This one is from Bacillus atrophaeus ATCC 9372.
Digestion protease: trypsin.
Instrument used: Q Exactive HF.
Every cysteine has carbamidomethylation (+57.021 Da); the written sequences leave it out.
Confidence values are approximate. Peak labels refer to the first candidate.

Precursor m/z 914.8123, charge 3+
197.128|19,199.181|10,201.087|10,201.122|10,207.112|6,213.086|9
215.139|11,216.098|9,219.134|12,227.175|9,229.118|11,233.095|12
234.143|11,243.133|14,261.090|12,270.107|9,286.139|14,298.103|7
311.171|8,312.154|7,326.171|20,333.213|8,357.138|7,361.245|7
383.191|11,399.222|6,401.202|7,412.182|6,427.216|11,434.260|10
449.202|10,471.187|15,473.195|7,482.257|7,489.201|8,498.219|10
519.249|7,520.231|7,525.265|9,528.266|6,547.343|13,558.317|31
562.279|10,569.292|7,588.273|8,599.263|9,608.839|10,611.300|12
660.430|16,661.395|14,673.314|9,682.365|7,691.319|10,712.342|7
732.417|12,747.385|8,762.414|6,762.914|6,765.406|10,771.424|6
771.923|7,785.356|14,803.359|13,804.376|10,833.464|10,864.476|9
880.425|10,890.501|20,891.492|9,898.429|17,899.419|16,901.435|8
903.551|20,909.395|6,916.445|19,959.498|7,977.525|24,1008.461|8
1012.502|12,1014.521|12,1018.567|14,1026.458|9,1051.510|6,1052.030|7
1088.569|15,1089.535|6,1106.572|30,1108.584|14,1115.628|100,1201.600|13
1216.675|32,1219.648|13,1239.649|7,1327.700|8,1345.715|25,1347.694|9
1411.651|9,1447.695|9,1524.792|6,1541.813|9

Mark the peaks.
ion	m/z
y(2) +SK	234.143
y(3) +V	333.213
y(4) +T	434.260
y(5) +L	547.343
y(6) +I	660.430
y(9) +GSV	903.551
y(10) +D	1018.567
y(11) +P	1115.628
y(11)++	558.317
y(12) +T	1216.675
y(12)++	608.839
y(13) +E	1345.715
y(15)++ +PV	771.424
b(2) +EM	261.090
b(4) +ID	489.201
b(5) +V	588.273
b(7) +NT	803.359
b(8) +I	916.445
y(13)-H2O	1327.700
y(15)-NH3	1524.792
y(15)-H2O++	762.414
y(15)-NH3++	762.914
b(4)-H2O	471.187
b(7)-H2O	785.356
b(8)-H2O	898.429
b(8)-NH3	899.419
b(9)-NH3	1012.502
a(2)	233.095
int(PV)	197.128
int(II-CO)	199.181
int(TV)	201.122
int(DP)	213.086
int(TI)	215.139
int(NT)	216.098
int(II)	227.175
int(ID)	229.118
int(GDP)	270.107
int(DPV)	312.154
int(PVE)	326.171
int(PDGS)	357.138
int(IGDP)	383.191
int(IIGD)	399.222
int(PVET)	427.216
int(PDGSVI)	569.292
y(15)++ iso1	771.923

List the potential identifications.
EMIDVNTIIGDPVETPDGSVILTVSK [very high, 99%]
Probably co-isolated: GIDYLAQGTLYTDIIESGTATAQTIK [z=3] - b(3) 286.139, y(3) 361.245, b(4) 449.202, y(10) 977.525, y(11) 1106.572, y(12) 1219.648